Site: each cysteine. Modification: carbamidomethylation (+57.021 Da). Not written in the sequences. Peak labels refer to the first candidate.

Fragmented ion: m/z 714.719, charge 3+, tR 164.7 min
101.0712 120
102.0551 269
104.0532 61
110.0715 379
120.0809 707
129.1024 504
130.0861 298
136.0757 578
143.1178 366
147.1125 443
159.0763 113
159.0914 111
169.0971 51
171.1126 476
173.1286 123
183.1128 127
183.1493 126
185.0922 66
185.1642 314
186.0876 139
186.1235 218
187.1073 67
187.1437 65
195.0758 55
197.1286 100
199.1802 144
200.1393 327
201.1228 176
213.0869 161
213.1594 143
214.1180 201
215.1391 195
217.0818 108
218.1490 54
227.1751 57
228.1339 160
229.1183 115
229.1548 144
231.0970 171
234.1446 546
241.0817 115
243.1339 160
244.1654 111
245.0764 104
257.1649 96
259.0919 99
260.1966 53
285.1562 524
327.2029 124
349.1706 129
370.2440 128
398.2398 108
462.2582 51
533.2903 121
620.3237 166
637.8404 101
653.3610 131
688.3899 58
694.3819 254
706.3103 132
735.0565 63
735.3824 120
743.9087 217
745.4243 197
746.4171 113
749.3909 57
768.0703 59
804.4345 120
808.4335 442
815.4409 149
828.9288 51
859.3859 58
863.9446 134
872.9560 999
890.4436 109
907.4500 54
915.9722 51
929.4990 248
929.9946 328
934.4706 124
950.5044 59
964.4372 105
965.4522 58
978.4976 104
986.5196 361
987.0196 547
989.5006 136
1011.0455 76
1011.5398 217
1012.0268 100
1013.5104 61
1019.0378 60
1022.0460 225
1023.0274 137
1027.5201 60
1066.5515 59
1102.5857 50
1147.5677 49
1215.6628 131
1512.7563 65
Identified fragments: Q immonium (101.0712), E immonium (102.0551), y1-H2O (129.1024), y1-NH3 (130.0861), a2 (143.1178), y1 (147.1125), b2 (171.1126), y2 (234.1446), a3 (257.1649), b3 (285.1562), y3 (349.1706), a4 (370.2440), b4 (398.2398), y4 (462.2582), y5 (533.2903), y6 (620.3237), y12++ (637.8404), y13++ (694.3819), y14++ (743.9087), y8 (804.4345), y15++ (808.4335), y16-H2O++ (863.9446), y16++ (872.9560), y17++ (929.4990), y17++ isotope (929.9946), y18++ (986.5196), y18++ isotope (987.0196), y19++ (1022.0460)
Leading candidate: VANIEEVLQRGEALSALDSK
Probability: 0.99
Molecular formula: C91H156N26O33; Monoisotopic mass: 2141.1328 Da; Protein: Vesicle-trafficking protein SEC22b (SEC22B, O75396); Neutral mass: 2141.135 Da

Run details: Organism of origin: Homo sapiens. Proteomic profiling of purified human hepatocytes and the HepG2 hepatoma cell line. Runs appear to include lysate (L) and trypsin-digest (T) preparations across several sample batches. Sample details: method: Q Exactive, LC-MS/MS. How were the ions fragmented? By HCD.